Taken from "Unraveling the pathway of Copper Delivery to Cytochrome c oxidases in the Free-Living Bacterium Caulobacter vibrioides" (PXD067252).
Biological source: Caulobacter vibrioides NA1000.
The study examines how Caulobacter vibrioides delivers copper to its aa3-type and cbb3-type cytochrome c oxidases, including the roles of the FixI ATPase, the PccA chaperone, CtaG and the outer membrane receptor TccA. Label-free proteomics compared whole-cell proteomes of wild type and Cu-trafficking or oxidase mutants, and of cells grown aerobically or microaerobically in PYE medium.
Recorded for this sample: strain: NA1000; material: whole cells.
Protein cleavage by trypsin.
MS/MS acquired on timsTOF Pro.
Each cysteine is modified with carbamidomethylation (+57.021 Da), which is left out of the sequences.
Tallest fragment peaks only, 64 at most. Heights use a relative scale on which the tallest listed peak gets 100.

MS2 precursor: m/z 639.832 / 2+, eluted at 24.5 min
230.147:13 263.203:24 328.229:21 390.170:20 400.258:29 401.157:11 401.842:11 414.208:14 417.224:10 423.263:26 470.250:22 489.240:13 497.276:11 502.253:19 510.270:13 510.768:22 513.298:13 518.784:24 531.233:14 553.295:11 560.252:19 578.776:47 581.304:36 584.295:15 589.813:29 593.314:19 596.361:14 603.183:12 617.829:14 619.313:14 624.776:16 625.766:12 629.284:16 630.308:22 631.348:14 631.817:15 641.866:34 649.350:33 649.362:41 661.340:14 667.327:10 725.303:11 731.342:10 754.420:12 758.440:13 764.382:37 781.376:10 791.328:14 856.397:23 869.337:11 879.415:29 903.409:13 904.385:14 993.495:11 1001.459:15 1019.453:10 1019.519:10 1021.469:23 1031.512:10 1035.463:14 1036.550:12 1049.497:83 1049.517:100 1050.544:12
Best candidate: TKGLDDPEYLK 0.99
Modifications: none | Formula: C57H91N13O20 | Share of listed intensity explained: 29% | Protein's organism: Caulobacter vibrioides | Neutral mass: 1277.649 Da
Annotated peaks: y3 at 423.263 | y5 at 649.350 | y6 at 764.382 | y7 at 879.415 | y9 at 1049.517 | b2 at 230.147 | b4 at 400.258 | b6 at 630.308 | b8 at 856.397 | b9 at 1019.453 | y5-18 at 631.348 | y9-18 at 1031.512 | b5-18 at 497.276 | b9-18 at 1001.459